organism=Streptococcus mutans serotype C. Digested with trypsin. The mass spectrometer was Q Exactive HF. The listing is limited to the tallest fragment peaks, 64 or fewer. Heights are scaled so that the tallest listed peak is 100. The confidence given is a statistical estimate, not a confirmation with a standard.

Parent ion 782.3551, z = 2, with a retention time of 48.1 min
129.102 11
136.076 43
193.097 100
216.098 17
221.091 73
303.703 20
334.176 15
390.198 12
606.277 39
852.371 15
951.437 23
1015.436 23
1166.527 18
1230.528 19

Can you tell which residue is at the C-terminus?
K, lysine.

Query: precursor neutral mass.
From (m/z − 1.00728) × 2 we get 1562.696 Da.

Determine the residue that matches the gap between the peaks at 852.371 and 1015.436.
Measured gap 163.065 versus residue mass 163.063: a match to tyrosine (Y).

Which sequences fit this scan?
1. GYLSQYM(ox)VTDNEK (99%)

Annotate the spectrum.
129.102 is y1-H2O, 136.076 is imm Y, 193.097 is a2, 216.098 is int(SQ), 221.091 is b2, 334.176 is b3, 390.198 is y3, 606.277 is y5, 852.371 is y7, 951.437 is y8-CH4SO, 1015.436 is y8, 1166.527 is y10-CH4SO, 1230.528 is y10

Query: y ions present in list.
y3, y5, y7, y8 and y10.

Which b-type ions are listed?
b2 and b3.

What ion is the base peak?
You are looking at a2 at m/z 193.097, which corresponds to the first 2 residues (GY), charge 1+, minus CO.